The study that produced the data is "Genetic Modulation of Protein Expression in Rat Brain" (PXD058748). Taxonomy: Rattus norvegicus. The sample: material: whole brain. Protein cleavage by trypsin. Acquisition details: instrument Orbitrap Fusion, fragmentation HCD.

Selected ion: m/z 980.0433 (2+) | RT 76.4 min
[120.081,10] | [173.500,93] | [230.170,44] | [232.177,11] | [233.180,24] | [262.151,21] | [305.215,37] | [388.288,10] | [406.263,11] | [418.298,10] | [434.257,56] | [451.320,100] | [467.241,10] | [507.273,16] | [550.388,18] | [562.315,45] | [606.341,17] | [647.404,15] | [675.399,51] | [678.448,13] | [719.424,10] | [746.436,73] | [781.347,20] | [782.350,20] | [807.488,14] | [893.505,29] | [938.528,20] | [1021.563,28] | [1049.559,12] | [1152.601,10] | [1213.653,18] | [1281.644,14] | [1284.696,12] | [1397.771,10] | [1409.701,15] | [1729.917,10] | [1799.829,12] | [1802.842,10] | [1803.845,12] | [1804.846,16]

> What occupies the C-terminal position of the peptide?
Lysine [K].

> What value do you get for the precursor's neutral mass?
The calculation (m/z − 1.00728) × 2 returns 1958.072 Da.

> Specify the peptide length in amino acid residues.
Residues: 11.

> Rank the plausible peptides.
[TMTpro]-EQLAFQMEQVK[TMTpro]
Probability correct: 99%

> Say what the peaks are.
m/z 120.081: immonium F
m/z 305.215: tag ion
m/z 406.263: a1
m/z 434.257: b1
m/z 451.320: y1
m/z 550.388: y2
m/z 562.315: b2
m/z 647.404: a3
m/z 675.399: b3
m/z 678.448: y3
m/z 746.436: b4
m/z 807.488: y4
m/z 893.505: b5
m/z 938.528: y5
m/z 1021.563: b6
m/z 1049.559: y6-17
m/z 1152.601: b7
m/z 1213.653: y7
m/z 1281.644: b8
m/z 1284.696: y8
m/z 1397.771: y9
m/z 1409.701: b9

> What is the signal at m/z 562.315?
m/z 562.315 is due to b2, that is, the first 2 residues (EQ), charge 1+.

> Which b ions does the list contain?
b1, b2, b3, b4, b5, b6, b7, b8 and b9.

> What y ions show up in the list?
y1, y2, y3, y4, y5, y7, y8 and y9.